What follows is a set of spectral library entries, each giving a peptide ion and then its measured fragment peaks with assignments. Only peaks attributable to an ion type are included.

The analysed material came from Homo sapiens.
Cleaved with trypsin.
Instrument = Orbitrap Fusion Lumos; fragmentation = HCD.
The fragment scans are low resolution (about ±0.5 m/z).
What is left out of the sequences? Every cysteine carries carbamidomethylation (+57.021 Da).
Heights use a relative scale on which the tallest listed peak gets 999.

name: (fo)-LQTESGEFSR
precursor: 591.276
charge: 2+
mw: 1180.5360
msms:
- [114.06, 148, "a1"]
- [120.10, 170, "immonium F"]
- [141.99, 108, "b1"]
- [157.05, 56, "y1-18"]
- [175.08, 162, "y1"]
- [242.08, 101, "a2"]
- [252.08, 91, "b2-18"]
- [262.16, 137, "y2"]
- [270.10, 438, "b2"]
- [353.16, 359, "b3-18"]
- [371.19, 149, "b3"]
- [409.21, 230, "y3"]
- [472.27, 57, "a4"]
- [482.18, 221, "b4-18"]
- [538.27, 92, "y4"]
- [582.42, 332, "precursor-18^2+"]
- [595.26, 331, "y5"]
- [596.31, 99, "y5 13C"]
- [626.23, 63, "b6-18"]
- [664.19, 65, "y6-18"]
- [682.28, 999, "y6"]
- [683.24, 253, "y6 13C"]
- [793.27, 57, "y7-18"]
- [794.37, 69, "y7-17"]
- [811.33, 443, "y7"]
- [812.31, 162, "y7 13C"]
- [912.33, 714, "y8"]
- [913.40, 366, "y8 13C"]
ID confidence: high